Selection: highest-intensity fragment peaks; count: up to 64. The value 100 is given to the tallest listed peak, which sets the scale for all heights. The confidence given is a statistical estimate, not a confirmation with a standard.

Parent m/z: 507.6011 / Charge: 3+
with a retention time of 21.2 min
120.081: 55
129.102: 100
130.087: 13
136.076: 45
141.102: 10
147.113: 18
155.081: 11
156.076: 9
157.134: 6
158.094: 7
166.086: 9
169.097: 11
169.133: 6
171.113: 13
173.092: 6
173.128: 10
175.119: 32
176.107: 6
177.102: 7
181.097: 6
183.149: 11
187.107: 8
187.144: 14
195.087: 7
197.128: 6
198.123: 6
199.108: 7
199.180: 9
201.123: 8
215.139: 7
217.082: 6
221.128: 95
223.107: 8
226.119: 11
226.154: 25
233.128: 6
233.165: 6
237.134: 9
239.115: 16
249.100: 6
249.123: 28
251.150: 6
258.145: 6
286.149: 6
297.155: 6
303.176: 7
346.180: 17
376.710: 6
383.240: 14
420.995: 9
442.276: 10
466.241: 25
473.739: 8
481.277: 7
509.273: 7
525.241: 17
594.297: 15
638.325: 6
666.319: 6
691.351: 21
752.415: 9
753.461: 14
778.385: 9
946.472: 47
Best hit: TFTPKPASPQYQR - near certain
PTMs: none
Molecular formula: C69H105N19O20
Theoretical neutral mass: 1519.7783 Da
Precursor error: +2.1 ppm
Share of listed intensity explained: 54%
Bonds covered: 8 of 12
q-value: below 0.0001
Observed mass: 1519.781 Da
Cleavage: one end was not made by the enzyme
Peak annotations: y1 at 175.119 | y2 at 303.176 | y3 at 466.241 | y4 at 594.297 | y5 at 691.351 | y5^2 at 346.180 | y6 at 778.385 | y8 at 946.472 | y8^2 at 473.739 | b2 at 249.123 | y1-NH3 at 158.094 | y2-NH3 at 286.149 | a2 at 221.128 | int PA-CO at 141.102 | int PA at 169.097 | int TP-CO at 171.113 | int TP-H2O at 181.097 | int PQ-CO at 198.123 | int TP at 199.108 | int PQ at 226.119 | int PK at 226.154 | int PKPAS at 481.277 | immonium F at 120.081 | immonium Y at 136.076

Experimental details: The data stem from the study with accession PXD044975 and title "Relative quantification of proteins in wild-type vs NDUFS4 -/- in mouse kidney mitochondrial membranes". The sample was obtained from Mus musculus. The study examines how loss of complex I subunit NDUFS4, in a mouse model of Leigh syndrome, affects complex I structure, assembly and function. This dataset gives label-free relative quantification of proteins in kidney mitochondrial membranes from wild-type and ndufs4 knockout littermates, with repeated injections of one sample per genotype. The sample: material: kidney mitochondrial membranes; genotype: wild type; health: healthy; time: age 4-5 weeks. Digestion of the proteins employed trypsin. Instrument: Q Exactive HF, HCD.